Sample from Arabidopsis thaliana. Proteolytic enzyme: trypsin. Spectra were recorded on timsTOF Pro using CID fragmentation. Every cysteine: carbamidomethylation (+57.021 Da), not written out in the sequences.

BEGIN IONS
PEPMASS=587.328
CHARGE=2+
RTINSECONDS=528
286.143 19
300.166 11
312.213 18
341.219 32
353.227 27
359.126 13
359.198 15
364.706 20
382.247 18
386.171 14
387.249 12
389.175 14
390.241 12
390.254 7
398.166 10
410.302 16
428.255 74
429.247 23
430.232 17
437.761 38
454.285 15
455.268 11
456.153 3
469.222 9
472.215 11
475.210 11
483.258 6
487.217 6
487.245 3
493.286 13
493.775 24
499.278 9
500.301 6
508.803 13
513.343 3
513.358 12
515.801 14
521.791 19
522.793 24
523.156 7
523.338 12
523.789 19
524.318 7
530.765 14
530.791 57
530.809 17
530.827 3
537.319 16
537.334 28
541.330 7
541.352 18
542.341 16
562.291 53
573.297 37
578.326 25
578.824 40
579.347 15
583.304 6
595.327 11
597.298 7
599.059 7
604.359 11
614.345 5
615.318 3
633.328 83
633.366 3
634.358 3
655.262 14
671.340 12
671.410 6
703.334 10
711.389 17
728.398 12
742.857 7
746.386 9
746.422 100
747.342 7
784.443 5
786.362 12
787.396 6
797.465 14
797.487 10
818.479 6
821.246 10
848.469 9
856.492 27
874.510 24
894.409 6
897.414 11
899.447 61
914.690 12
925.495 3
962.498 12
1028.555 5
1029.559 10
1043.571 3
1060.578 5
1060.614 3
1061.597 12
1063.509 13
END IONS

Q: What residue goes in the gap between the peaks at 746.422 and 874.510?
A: Difference 128.088, in line with lysine (K) (residue mass 128.095).

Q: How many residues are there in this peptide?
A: 11 residues long.

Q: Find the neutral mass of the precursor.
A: 1172.641 Da, calculated as (m/z − 1.00728) × 2.

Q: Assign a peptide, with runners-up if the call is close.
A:
#1 IGEKLAGDDKK	0.99

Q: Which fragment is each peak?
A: {"390.24": "y3", "562.29": "y5", "633.33": "y6", "746.42": "y7", "874.51": "y8", "437.76": "y8(2+)", "1060.58": "y10", "530.79": "y10(2+)", "428.26": "b4", "899.45": "b9", "615.32": "y6-H2O", "728.40": "y7-H2O", "364.71": "y7-H2O(2+)", "856.49": "y8-H2O", "429.25": "y8-NH3(2+)", "521.79": "y10-H2O(2+)", "523.34": "b5-H2O", "524.32": "b5-NH3", "578.33": "precursor-H2O(2+)", "578.82": "precursor-NH3(2+)", "359.13": "int. AGDD"}

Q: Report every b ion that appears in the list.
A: b4 and b9.

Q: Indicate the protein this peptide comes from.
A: Heat shock 70 kDa protein 3 (HSP70-3, O65719), residues 564 to 574.

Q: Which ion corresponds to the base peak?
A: m/z 746.422 = y7; the last 7 residues (LAGDDKK), charge 1+.